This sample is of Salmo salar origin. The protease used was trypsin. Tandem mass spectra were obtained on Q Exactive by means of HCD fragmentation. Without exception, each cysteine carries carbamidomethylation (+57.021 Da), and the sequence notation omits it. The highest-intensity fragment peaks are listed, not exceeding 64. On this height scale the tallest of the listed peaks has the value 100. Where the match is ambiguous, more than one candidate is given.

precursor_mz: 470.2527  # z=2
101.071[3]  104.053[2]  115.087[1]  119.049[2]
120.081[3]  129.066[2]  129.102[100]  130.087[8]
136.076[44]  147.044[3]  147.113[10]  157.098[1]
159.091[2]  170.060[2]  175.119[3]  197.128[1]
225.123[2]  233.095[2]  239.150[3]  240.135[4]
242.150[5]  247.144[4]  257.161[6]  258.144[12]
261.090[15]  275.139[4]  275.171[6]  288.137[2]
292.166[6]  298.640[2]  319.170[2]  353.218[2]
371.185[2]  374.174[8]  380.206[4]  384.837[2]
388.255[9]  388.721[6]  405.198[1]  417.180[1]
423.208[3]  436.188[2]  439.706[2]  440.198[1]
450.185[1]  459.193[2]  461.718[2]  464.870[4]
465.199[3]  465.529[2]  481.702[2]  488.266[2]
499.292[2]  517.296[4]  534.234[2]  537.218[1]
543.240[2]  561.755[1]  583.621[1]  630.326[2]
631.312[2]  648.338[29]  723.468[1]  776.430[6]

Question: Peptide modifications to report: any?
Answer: No, none to report.

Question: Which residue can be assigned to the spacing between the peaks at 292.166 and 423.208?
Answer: The separation is 131.042, consistent with methionine (M) at residue mass 131.040.

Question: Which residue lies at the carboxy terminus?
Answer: Lysine (K).

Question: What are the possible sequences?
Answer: YKMEIQK - 99%

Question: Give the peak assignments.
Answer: 101.071 is imm Q; 104.053 is imm M; 129.102 is y(1)-H2O+; 130.087 is y(1)-NH3+; 136.076 is imm Y; 147.113 is y(1)+; 233.095 is ME-CO internal; 242.150 is IQ internal; 257.161 is y(2)-H2O+; 258.144 is y(2)-NH3+; 261.090 is ME internal; 275.139 is b(2)-NH3+; 275.171 is y(2)+; 292.166 is b(2)+; 374.174 is MEI internal; 380.206 is y(6)-NH3++; 388.255 is y(3)+; 388.721 is y(6)++; 405.198 is b(3)-H2O+; 423.208 is b(3)+; 499.292 is y(4)-H2O+; 517.296 is y(4)+; 534.234 is b(4)-H2O+; 630.326 is y(5)-H2O+; 631.312 is y(5)-NH3+; 648.338 is y(5)+; 776.430 is y(6)+

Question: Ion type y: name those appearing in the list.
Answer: y1, y2, y3, y4, y5 and y6.

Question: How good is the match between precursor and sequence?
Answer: The calculated m/z comes out at 470.2520, for an error of +1.4 ppm.

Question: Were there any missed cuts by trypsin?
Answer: The number of missed sites is 1: after K2.